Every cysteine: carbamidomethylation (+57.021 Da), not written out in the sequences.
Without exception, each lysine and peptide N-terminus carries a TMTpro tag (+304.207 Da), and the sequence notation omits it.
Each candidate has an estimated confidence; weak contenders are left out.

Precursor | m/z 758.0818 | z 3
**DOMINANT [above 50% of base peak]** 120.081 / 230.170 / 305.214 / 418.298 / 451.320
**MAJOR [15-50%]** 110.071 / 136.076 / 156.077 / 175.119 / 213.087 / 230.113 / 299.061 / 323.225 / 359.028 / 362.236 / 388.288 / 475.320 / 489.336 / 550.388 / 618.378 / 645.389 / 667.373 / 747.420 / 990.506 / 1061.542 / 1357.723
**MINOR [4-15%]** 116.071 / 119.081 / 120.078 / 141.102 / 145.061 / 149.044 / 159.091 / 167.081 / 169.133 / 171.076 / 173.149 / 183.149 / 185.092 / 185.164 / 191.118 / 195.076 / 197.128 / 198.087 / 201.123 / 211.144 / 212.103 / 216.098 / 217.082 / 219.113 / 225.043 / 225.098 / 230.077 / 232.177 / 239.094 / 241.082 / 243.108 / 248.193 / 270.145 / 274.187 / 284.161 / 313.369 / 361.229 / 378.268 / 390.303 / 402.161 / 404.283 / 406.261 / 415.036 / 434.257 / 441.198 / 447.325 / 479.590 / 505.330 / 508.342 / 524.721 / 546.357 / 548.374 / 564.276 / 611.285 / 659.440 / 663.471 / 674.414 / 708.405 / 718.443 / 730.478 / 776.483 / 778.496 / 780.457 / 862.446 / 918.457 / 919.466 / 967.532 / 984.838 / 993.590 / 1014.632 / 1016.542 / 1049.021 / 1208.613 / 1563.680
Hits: {"IAEEN(deam)GAAFAGGTDLVK": "firm, 99%"}
Molecular formula: C88[13C]14H164N20[15N]4O33; Theoretical neutral mass: 2271.2244 Da; Bonds covered: 14 of 16; From protein: Large ribosomal subunit protein uL1m (Mrpl1, Q99N96); Position in protein: 174-190
Annotated peaks: 451.320: y1, 550.388: y2, 663.471: y3, 778.496: y4, 993.590: y7, 418.298: b1, 489.336: b2, 618.378: b3, 747.420: b4, 862.446: b5, 919.466: b6, 990.506: b7, 1061.542: b8, 1208.613: b9, 390.303: a1, 198.087: GGT-H2O internal, 216.098: GGT internal, 120.081: imm(F), 305.214: cleaved tag

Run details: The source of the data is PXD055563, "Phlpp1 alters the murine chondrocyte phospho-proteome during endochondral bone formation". The sample analysed here came from Mus musculus. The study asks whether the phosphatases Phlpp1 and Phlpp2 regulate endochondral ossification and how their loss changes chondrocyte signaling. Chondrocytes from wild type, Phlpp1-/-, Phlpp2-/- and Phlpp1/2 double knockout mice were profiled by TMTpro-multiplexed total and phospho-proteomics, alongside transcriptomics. Sample conditions: material: chondrocytes; extract: total protein (unenriched); fraction: 08. Enzymatic digestion was performed using trypsin. Instrument = Orbitrap Fusion Lumos.